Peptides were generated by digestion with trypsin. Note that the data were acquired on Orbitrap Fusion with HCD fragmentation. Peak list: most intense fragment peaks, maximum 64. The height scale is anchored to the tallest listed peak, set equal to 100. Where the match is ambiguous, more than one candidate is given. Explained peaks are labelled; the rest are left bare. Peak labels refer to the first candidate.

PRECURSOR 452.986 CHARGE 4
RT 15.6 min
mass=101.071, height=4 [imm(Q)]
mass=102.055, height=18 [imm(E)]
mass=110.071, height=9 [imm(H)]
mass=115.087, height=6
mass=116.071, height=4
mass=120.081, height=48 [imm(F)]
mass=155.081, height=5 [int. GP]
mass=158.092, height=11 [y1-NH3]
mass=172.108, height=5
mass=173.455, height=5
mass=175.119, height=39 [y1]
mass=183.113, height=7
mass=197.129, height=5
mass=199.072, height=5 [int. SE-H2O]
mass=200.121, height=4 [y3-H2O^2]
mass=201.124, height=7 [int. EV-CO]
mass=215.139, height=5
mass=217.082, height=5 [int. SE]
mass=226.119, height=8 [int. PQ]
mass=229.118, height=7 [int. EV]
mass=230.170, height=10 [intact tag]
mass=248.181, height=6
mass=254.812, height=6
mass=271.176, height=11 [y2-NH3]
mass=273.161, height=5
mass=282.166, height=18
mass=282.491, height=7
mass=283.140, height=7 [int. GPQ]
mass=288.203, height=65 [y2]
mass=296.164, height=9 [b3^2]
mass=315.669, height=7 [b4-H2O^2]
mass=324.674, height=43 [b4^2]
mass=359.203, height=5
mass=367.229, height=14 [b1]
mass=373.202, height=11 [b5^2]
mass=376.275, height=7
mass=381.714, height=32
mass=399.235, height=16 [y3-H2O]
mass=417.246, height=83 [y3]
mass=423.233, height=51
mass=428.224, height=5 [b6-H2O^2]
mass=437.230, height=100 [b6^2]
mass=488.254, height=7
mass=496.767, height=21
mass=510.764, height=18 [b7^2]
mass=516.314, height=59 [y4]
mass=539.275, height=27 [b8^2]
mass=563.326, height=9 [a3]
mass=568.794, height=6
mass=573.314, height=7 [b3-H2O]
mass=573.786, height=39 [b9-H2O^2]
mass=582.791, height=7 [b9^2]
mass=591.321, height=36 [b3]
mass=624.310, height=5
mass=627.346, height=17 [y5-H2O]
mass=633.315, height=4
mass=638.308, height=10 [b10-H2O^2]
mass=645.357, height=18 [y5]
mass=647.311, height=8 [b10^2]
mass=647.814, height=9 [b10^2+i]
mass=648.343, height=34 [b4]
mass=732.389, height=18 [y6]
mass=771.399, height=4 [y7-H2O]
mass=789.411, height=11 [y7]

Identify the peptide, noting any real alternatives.
[+229.1629]-HSHGPQFGSEVELR
Match confidence: almost certain

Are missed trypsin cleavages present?
No, none.

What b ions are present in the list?
b1, b3, b4, b5, b6, b7, b8, b9 and b10.

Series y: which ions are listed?
y1, y2, y3, y4, y5, y6 and y7.